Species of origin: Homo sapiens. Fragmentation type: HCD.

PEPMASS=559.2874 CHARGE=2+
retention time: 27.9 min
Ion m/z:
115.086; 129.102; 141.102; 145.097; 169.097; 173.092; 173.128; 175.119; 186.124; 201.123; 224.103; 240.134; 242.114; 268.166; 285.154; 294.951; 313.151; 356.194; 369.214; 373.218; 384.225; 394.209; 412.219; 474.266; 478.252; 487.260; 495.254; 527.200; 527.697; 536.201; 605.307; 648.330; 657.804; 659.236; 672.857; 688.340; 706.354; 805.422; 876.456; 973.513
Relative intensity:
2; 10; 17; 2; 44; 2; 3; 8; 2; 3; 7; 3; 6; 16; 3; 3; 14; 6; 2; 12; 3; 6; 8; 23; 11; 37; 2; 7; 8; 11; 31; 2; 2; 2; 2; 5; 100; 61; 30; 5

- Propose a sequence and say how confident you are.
  GSPAVTMTPTR
Certainty: 99%

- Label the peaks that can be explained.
  - 175.119: y1
- 373.218: y3
- 474.266: y4
- 605.307: y5
- 706.354: y6
- 805.422: y7
- 876.456: y8
- 973.513: y9
- 487.260: y9++
- 242.114: b3
- 313.151: b4
- 412.219: b5
- 356.194: y3-NH3
- 688.340: y6-H2O
- 478.252: y9-H2O++
- 224.103: b3-H2O
- 394.209: b5-H2O
- 495.254: b6-H2O
- 285.154: a4
- 384.225: a5
- 141.102: internal-PA-CO
- 169.097: internal-PA
- 173.128: internal-VT-CO
- 201.123: internal-VT
- 268.166: internal-PAV
- 369.214: internal-PAVT

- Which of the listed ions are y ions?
  y1, y3, y4, y5, y6, y7, y8 and y9.

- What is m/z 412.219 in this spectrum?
  m/z 412.219 is labelled b5, which refers to the first 5 residues (GSPAV), charge 1+.

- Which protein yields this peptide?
  Rho GTPase-activating protein 19 (ARHGAP19, Q14CB8), residues 469 to 479.